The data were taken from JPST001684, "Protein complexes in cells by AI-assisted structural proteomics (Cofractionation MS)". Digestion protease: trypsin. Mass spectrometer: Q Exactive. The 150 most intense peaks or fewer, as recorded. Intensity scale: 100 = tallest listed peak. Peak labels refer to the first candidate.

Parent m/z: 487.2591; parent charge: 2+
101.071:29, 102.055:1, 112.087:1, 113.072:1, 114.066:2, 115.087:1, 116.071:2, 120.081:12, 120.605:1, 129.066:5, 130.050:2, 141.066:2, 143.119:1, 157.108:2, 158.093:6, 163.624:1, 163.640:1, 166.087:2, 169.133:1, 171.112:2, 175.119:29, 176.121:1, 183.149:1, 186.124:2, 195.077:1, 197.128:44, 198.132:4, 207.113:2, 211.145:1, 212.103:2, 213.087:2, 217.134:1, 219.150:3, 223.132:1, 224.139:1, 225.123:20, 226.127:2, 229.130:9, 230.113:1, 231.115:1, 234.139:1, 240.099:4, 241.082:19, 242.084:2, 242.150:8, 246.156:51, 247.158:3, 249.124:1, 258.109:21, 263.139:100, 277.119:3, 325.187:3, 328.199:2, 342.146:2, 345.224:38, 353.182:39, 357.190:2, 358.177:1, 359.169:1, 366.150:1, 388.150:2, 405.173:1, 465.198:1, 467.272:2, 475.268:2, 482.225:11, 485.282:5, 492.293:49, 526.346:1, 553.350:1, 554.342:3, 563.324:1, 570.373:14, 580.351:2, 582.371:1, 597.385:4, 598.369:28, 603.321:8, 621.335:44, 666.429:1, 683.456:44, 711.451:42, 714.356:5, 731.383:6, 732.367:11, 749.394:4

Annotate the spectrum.
101.071 is imm Q, 102.055 is imm E, 112.087 is imm R-NH3, 120.081 is imm F, 143.119 is int. VA-CO, 157.108 is y1-H2O, 158.093 is y1-NH3, 171.112 is int. VA, 175.119 is y1, 176.121 is y1 iso1, 197.128 is a2, 198.132 is a2 iso1, 207.113 is b2-H2O, 225.123 is b2, 226.127 is b2 iso1, 229.130 is y2-NH3, 230.113 is int. QE-CO, 240.099 is int. QE-H2O, 242.150 is int. LQ, 246.156 is y2, 247.158 is y2 iso1, 249.124 is int. EF-CO, 258.109 is int. QE, 277.119 is int. EF, 325.187 is a3, 328.199 is y3-NH3, 345.224 is y3, 353.182 is b3, 465.198 is b4-NH3, 475.268 is y4-NH3, 482.225 is b4, 492.293 is y4, 603.321 is y5-H2O, 621.335 is y5, 731.383 is y6-H2O, 732.367 is y6-NH3, 749.394 is y6

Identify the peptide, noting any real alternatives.
[Gln->pyro-Glu]-QLQEFVAR - 0.99